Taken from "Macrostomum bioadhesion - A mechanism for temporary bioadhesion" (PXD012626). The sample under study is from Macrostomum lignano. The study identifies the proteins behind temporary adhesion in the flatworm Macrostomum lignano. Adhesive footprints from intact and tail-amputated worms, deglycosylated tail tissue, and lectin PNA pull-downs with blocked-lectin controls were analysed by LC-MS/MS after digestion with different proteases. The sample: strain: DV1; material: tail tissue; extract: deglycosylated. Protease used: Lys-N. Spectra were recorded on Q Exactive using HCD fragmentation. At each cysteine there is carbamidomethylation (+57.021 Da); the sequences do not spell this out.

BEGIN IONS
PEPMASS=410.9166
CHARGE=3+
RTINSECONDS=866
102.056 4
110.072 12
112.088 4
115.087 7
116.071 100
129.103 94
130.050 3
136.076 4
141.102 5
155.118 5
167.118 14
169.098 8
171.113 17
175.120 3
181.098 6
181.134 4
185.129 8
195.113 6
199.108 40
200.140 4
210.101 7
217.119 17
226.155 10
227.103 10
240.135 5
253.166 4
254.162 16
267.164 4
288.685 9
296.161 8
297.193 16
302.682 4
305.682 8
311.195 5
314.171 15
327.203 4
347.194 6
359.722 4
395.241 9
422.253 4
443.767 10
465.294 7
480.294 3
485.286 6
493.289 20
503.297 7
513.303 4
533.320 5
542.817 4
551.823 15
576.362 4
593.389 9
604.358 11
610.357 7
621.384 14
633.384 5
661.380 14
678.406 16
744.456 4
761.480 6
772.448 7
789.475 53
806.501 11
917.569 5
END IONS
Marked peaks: 116.071 [y_1 +P], 217.119 [y_2 +T], 314.171 [y_3 +P], 513.303 [y_5 +AK], 610.357 [y_6 +P], 305.682 [y_6^2], 503.297 [y_10^2], 551.823 [y_11^2 +P], 226.155 [b_2 +KP], 621.384 [b_6], 311.195 [b_6^2], 359.722 [b_7^2 +P], 789.475 [b_8 +A], 395.241 [b_8^2], 917.569 [b_9 +K], 199.108 [y_2-H2O], 296.161 [y_3-H2O], 542.817 [y_11-H2O^2], 533.320 [b_5-NH3], 267.164 [b_5-NH3^2], 604.358 [b_6-NH3], 302.682 [b_6-NH3^2], 772.448 [b_8-NH3], 593.389 [a_6], 761.480 [a_8], 141.102 [internal PA-CO], 169.098 [internal PA], 200.140 [internal AK], 240.135 [internal PAA], 254.162 [internal PR], 297.193 [internal PAK], 327.203 [internal KPT], 422.253 [internal PRPA], 493.289 [internal PRPAA], 112.088 [immonium R-NH3]
Top candidate: KPRPAAPAKPTP (confidence 99%)
PTMs: none
Formula: C56H95N17O14
Precursor mass error: +2.9 ppm
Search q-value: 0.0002
Organism: Macrostomum lignano
Precursor neutral mass: 1229.728 Da
Stretches of unproven order: R3-A6